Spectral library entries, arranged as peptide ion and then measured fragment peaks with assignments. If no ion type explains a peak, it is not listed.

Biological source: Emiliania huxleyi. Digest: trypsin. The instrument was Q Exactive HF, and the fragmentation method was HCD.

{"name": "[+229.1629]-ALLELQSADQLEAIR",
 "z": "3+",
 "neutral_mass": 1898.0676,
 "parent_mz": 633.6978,
 "Mz": [1002.5221, 844.4531, 769.5027, 729.4266, 712.3986, 656.4186, 628.4242, 601.3673, 527.3760, 488.2834, 414.2918, 386.2968, 359.2401, 301.2076, 288.2036, 273.2127, 244.0931, 243.1343, 242.1500, 230.1705, 225.1235, 215.1394, 201.0872, 175.1192, 159.0767, 158.0927, 141.0661, 102.0556, 101.0714],
 "y": [9, 7, 10, 7, 4, 95, 8, 15, 45, 17, 60, 8, 19, 29, 8, 10, 13, 6, 9, 100, 4, 4, 5, 42, 7, 9, 5, 7, 9],
 "annotation": ["y9", "y7", "b5", "y6", "y6-NH3", "b4", "a4", "y5", "b3", "y4", "b2", "a2", "y3", "b1", "y2", "a1", "internal-DQ", "internal-LE", "internal-LQ", "whole tag", "internal-LE-H2O", "internal-LE-CO", "internal-EA", "y1", "internal-SA", "y1-NH3", "internal-SA-H2O", "E immonium", "Q immonium"]}
How sure: very strong

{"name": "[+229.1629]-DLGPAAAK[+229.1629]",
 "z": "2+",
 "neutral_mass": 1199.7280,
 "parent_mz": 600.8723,
 "Mz": [856.5455, 825.4658, 754.4292, 743.4610, 726.4351, 686.4401, 683.3929, 655.3976, 612.3557, 589.3867, 518.3503, 515.3030, 458.2812, 447.3129, 430.2865, 376.2758, 345.1972, 317.2025, 240.1346, 230.1704, 226.1188],
 "y": [8, 4, 6, 9, 2, 9, 8, 5, 4, 3, 12, 15, 18, 17, 18, 31, 63, 6, 3, 100, 2],
 "annotation": ["y7", "b7", "b6", "y6", "y6-NH3", "y5", "b5", "a5", "b4", "y4", "y3", "b3", "b2", "y2", "a2", "y1", "b1", "a1", "internal-PAA", "whole tag", "internal-GPA"]}
How sure: very strong

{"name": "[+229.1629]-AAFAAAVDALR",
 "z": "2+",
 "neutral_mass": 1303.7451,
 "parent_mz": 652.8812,
 "Mz": [1017.5609, 1004.5551, 946.5209, 732.4251, 661.3878, 590.3510, 519.3139, 491.3201, 372.2450, 359.2404, 344.2491, 301.2077, 288.2034, 286.1399, 273.2128, 271.1769, 230.1706, 175.1193, 158.0927, 157.1087, 120.0812, 112.0874],
 "y": [3, 2, 4, 10, 10, 8, 7, 2, 11, 20, 3, 15, 50, 3, 11, 9, 100, 53, 15, 3, 17, 3],
 "annotation": ["b9", "y10", "b8", "b6", "b5", "b4", "b3", "a3", "b2", "y3", "a2", "b1", "y2", "internal-AVD", "a1", "y2-NH3", "whole tag", "y1", "y1-NH3", "y1-H2O", "F immonium", "R-NH3 immonium"]}
How sure: very strong

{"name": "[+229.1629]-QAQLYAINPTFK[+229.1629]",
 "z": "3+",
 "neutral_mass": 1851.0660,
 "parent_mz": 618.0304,
 "Mz": [904.5088, 833.4725, 805.4783, 721.4444, 703.4347, 670.4088, 642.4138, 624.3922, 606.3817, 557.3247, 529.3304, 523.3446, 429.2661, 376.2759, 361.2259, 359.2495, 358.2290, 330.2342, 230.1704, 228.1345, 212.1035, 199.1079, 185.1288, 181.0971, 171.1130, 157.1337, 136.0759, 120.0811],
 "y": [18, 19, 3, 22, 3, 67, 8, 19, 3, 69, 5, 37, 19, 56, 6, 3, 16, 3, 90, 4, 3, 7, 3, 5, 12, 12, 100, 8],
 "annotation": ["b6", "b5", "a5", "y4", "y4-H2O", "b4", "a4", "y3", "y3-H2O", "b3", "a3", "y2", "b2", "y1", "y4 2+", "y1-NH3", "b1", "a1", "whole tag", "internal-IN", "internal-NP", "internal-PT", "internal-AI", "internal-PT-H2O", "internal-PT-CO", "internal-AI-CO", "Y immonium", "F immonium"]}
How sure: very strong